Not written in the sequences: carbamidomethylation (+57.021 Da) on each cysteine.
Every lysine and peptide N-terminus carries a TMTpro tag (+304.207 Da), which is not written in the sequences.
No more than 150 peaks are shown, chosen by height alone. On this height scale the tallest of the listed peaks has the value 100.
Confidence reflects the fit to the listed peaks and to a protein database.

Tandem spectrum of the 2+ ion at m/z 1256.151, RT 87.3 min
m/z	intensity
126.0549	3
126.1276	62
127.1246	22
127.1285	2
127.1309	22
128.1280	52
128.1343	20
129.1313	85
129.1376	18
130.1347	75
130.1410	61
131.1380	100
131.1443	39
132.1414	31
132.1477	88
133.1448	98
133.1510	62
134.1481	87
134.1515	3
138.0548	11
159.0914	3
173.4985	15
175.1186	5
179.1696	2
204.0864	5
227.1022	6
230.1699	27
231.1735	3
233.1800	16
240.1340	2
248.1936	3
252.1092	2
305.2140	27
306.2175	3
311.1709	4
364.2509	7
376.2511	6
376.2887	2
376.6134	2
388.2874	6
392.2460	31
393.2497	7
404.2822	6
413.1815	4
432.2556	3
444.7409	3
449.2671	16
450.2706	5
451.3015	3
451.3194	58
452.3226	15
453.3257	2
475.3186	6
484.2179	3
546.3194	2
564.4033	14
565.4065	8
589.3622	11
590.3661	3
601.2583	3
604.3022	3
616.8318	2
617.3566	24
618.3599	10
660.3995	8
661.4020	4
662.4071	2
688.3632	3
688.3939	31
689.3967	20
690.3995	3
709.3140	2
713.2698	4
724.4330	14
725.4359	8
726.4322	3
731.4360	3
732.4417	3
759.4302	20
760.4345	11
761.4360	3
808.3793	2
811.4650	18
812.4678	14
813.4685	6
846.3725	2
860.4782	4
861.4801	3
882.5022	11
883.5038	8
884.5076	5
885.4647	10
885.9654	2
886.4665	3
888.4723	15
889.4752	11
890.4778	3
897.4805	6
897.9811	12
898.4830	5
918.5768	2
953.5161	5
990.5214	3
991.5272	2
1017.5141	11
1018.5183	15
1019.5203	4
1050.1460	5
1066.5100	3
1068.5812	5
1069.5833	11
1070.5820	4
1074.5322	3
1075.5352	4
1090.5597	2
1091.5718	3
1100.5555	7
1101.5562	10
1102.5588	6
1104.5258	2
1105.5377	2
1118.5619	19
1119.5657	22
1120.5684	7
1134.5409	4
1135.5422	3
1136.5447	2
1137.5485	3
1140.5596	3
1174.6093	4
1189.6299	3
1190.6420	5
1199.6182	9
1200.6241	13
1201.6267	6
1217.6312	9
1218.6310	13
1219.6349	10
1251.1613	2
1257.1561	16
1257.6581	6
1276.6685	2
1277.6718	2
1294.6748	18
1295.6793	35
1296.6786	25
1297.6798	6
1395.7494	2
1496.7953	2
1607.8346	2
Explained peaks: {"451.32": "y1", "564.40": "y2", "724.43": "y3", "811.47": "y4", "882.50": "y5", "1068.58": "y6", "1294.67": "y8", "392.25": "b1", "449.27": "b2", "546.32": "b3", "617.36": "b4", "688.39": "b5", "759.43": "b6", "888.47": "b7", "1017.51": "b8", "1118.56": "b9", "1217.63": "b10", "1276.67": "y8-18", "1100.56": "b9-18", "1199.62": "b10-18", "364.25": "a1", "589.36": "a4", "660.40": "a5", "731.44": "a6", "860.48": "a7", "1189.63": "a10", "227.10": "internal-PE", "240.13": "internal-PAA", "311.17": "internal-PAAA", "413.18": "internal-PEW", "484.22": "internal-PEWA", "159.09": "imm. W", "305.21": "whole tag", "126.13": "reporter", "127.12": "reporter", "127.13": "reporter", "127.13": "reporter", "128.13": "reporter", "128.13": "reporter", "129.13": "reporter", "129.14": "reporter", "130.13": "reporter", "130.14": "reporter", "131.14": "reporter", "131.14": "reporter", "132.14": "reporter", "132.15": "reporter", "133.14": "reporter", "133.15": "reporter", "134.15": "reporter", "134.15": "reporter", "306.22": "whole tag iso1", "393.25": "b1 iso1", "450.27": "b2 iso1", "452.32": "y1 iso1", "453.33": "y1 iso2", "565.41": "y2 iso1", "590.37": "a4 iso1", "618.36": "b4 iso1", "661.40": "a5 iso1", "662.41": "a5 iso2", "689.40": "b5 iso1", "690.40": "b5 iso2", "725.44": "y3 iso1", "760.43": "b6 iso1", "761.44": "b6 iso2", "812.47": "y4 iso1", "813.47": "y4 iso2", "861.48": "a7 iso1", "883.50": "y5 iso1", "884.51": "y5 iso2", "889.48": "b7 iso1", "890.48": "b7 iso2", "1119.57": "b9 iso1", "1120.57": "b9 iso2", "1200.62": "b10-18 iso1", "1201.63": "b10-18 iso2", "1218.63": "b10 iso1", "1219.63": "b10 iso2", "1277.67": "y8-18 iso1"}
Top candidate: SGPAAAEETVPEWASCLK
Chance of being right: 0.99
Modifications: only the fixed ones | Molecular formula: C98[13C]14H177N23[15N]4O35S | Calculated monoisotopic mass: 2510.2972 Da | Intensity explained: 80% | Bonds covered: 16 of 17 | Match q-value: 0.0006 | Protein match: Synaptopodin (Synpo, Q9Z327) | Residues the ladder does not order: P11-E12

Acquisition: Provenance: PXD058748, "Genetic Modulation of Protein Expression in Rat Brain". Sample from Rattus norvegicus. Recorded for this sample: material: whole brain. The protease here was trypsin. Instrument: Orbitrap Fusion; fragmentation: HCD.